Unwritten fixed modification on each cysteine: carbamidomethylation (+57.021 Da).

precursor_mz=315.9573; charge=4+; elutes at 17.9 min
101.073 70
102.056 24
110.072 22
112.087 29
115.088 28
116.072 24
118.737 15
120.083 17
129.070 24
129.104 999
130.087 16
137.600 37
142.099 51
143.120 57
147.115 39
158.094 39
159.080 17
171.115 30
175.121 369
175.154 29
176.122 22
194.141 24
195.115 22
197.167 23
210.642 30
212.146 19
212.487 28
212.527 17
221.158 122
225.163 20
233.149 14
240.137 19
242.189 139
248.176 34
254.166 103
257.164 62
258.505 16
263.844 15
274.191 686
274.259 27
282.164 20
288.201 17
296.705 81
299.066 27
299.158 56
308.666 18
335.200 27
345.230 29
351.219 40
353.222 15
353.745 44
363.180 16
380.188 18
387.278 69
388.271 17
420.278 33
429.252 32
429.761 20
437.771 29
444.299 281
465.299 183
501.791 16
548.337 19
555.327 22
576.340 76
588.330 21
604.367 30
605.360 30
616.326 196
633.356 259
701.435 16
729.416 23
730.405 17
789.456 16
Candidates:
1. LKPRPPQGLVR 99%
Modifications: none; Elemental formula: C57H101N19O13; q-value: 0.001; From protein: Mannosyl-oligosaccharide glucosidase (MOGS, Q13724); Location: 664-674; Taxon: Homo sapiens; Measured neutral mass: 1259.800 Da
Assigned peaks: [(101.07, "imm(Q)"), (112.09, "imm(R-NH3)"), (137.60, "y2^2+"), (158.09, "y1-NH3"), (175.12, "y1"), (194.14, "y3^2+"), (225.16, "b2-NH3"), (242.19, "b2"), (248.18, "b4^2+"), (257.16, "y2-NH3"), (274.19, "y2"), (296.71, "b5^2+"), (345.23, "b6^2+"), (351.22, "internal PRP"), (387.28, "y3"), (437.77, "b8^2+"), (444.30, "y4"), (555.33, "y5-NH3"), (633.36, "internal PRPPQG")]

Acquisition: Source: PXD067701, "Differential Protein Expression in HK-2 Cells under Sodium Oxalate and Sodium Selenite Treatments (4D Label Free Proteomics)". The sample was sourced from Homo sapiens. Sample conditions: strain: HK-2; material: cells; treatment: sodium oxalate. The protease here was trypsin. Acquired on Q Exactive with HCD.